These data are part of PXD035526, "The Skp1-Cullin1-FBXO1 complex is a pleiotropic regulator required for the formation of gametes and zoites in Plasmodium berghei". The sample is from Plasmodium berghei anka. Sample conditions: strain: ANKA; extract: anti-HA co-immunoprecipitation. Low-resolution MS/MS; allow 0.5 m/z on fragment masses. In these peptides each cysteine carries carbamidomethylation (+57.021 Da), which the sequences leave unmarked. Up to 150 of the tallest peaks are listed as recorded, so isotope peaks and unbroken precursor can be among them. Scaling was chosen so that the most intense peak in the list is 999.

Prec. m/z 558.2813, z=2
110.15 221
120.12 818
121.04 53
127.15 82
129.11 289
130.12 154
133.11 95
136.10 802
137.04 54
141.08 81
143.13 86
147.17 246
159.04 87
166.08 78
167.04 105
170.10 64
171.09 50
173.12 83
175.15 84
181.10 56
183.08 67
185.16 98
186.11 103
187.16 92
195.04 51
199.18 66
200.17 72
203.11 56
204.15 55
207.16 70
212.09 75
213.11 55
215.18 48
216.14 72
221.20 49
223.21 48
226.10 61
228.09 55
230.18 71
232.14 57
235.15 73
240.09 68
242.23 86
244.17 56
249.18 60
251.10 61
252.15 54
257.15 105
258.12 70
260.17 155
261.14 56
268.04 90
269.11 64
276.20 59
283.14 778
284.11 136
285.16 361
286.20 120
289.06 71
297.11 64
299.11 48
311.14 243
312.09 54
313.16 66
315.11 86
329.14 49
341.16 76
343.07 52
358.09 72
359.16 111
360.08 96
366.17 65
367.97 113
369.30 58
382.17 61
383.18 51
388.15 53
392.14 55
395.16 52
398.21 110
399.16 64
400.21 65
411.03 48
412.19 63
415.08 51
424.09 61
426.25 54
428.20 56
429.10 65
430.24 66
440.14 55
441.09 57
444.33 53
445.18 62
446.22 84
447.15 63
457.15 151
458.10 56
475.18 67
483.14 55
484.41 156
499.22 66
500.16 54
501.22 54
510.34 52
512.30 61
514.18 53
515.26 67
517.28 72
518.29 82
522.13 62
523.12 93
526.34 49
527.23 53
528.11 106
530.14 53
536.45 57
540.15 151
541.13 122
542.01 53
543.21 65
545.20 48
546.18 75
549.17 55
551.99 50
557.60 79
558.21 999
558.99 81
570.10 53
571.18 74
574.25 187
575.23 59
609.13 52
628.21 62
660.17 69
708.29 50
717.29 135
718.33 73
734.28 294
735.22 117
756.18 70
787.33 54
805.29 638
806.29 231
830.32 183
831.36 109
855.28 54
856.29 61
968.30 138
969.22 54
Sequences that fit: {"FYACGASVIK": "high, 99%"}
Mods: only the fixed ones
Molecular formula: C51H78N12O14S
Monoisotopic mass: 1114.5481 Da
Mass error: -0.1 ppm
Explained intensity: 30%
Neutral mass: 1114.548 Da
Residues the ladder does not order: none
What each peak is: 147.17: y1, 260.17: y2, 359.16: y3, 446.22: y4, 517.28: y5, 574.25: y6, 734.28: y7, 805.29: y8, 968.30: y9, 311.14: b2, 382.17: b3, 856.29: b8, 129.11: y1-18, 341.16: y3-18, 428.20: y4-18, 787.33: y8-18, 283.14: a2, 514.18: a4, 136.10: Y immonium, 575.23: y6 isotope, 735.22: y7 isotope, 806.29: y8 isotope